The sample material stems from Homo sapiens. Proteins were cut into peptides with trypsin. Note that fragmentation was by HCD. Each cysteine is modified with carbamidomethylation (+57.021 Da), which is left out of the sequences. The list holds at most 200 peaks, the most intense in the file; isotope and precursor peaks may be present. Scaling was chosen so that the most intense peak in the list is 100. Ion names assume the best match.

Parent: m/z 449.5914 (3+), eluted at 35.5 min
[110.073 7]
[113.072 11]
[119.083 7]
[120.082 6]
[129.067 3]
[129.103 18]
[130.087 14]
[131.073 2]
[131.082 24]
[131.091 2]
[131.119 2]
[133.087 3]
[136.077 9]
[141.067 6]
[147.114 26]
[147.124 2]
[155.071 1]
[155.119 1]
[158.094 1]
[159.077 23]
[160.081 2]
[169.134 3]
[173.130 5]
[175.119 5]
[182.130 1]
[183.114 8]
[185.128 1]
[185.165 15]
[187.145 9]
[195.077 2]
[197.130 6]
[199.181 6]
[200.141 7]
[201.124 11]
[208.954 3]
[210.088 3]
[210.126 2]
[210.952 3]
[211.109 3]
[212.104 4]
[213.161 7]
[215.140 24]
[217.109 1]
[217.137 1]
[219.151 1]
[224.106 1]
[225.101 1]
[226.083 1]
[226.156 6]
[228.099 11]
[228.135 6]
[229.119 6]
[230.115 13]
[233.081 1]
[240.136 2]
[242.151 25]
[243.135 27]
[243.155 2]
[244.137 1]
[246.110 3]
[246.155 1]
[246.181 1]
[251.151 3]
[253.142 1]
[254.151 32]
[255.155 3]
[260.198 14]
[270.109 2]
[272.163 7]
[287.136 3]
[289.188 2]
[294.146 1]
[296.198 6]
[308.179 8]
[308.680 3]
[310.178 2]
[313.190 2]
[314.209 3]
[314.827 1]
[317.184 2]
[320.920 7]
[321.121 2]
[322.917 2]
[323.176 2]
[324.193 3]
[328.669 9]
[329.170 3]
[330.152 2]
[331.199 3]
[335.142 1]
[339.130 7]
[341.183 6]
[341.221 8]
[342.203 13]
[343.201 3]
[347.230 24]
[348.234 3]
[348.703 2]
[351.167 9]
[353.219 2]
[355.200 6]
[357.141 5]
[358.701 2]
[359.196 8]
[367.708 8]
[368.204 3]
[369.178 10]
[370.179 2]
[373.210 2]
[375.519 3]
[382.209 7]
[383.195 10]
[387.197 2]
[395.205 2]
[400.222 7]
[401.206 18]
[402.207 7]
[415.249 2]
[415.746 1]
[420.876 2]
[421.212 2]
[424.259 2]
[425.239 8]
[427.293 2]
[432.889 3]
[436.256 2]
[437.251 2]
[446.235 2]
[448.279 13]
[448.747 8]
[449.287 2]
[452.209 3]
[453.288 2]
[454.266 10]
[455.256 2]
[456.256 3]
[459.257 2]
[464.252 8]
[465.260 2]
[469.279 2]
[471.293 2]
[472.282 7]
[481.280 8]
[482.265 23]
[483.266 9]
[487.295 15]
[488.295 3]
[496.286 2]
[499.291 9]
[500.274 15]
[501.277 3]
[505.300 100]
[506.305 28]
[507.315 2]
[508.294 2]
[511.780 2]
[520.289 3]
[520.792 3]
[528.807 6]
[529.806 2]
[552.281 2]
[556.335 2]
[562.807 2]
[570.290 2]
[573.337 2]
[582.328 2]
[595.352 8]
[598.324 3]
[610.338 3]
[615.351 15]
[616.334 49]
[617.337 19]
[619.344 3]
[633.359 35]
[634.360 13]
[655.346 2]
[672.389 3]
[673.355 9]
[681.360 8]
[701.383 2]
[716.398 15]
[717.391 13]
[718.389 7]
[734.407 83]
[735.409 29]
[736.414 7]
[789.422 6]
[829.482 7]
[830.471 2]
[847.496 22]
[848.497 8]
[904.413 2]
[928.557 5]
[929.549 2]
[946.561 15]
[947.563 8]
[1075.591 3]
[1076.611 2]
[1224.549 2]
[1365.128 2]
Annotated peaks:
- y1 +K, 147.11
- y2 +L, 260.20
- y3 +S, 347.23
- y5 +GT, 505.30
- y6 +Q, 633.36
- y6^2, 317.18
- y7 +T, 734.41
- y7^2, 367.71
- y8 +I, 847.50
- y9 +V, 946.56
- b2 +GT, 159.08
- b3 +I, 272.16
- b4 +Q(deam), 401.21
- b5 +V, 500.27
- y1-18, 129.10
- y1-17, 130.09
- y5-18, 487.30
- y6-18, 615.35
- y6-17, 616.33
- y6-18^2, 308.18
- y7-18, 716.40
- y7-18^2, 358.70
- y7-17^2, 359.20
- y8-18, 829.48
- y8-17, 830.47
- y8-18^2, 415.25
- y9-18, 928.56
- b2-18, 141.07
- b3-18, 254.15
- b4-18, 383.20
- b5-18, 482.27
- b6-18, 595.35
- a2, 131.08
- a4, 373.21
- a5, 472.28
- internal SL-28, 173.13
- internal SL-18, 183.11
- internal VI-28, 185.17
- internal TI-28, 187.15
- internal TI-18, 197.13
- internal SL, 201.12
- internal TQ-18, 212.10
- internal VI, 213.16
- internal TI, 215.14
- internal GTS-18, 228.10
- internal Q(deam)V, 229.12
- internal TQ, 230.12
- internal IQ(deam), 243.14
- internal GTS, 246.11
- internal TQG, 287.14
- internal VIT-18, 296.20
- internal VIT, 314.21
- internal IQ(deam)V, 342.20
- internal ITQ, 343.20
- internal ITQG, 400.22
- y1-17 isotope, 131.09
- b2 isotope, 160.08
- internal IQ(deam) isotope, 244.14
- b3-18 isotope, 255.16
- y6-18^2 isotope, 308.68
- y3 isotope, 348.23
- b4 isotope, 402.21
- b5-18 isotope, 483.27
- y5-18 isotope, 488.30
- b5 isotope, 501.28
- y5 isotope, 506.31
- y6-17 isotope, 617.34
- y6 isotope, 634.36
- y7 isotope, 735.41
- y7 2nd isotope, 736.41
- y8 isotope, 848.50
- y9 isotope, 947.56
Possible peptides:
#1 GTIQ(deam)VITQGTSLK (prob. 60%)
#2 GTIQVITQGTSLK with an M+1 precursor (prob. 35%)
Deamidation and a 13C precursor both add about 1 Da.
Taxon: Homo sapiens; Measured neutral mass: 1345.752 Da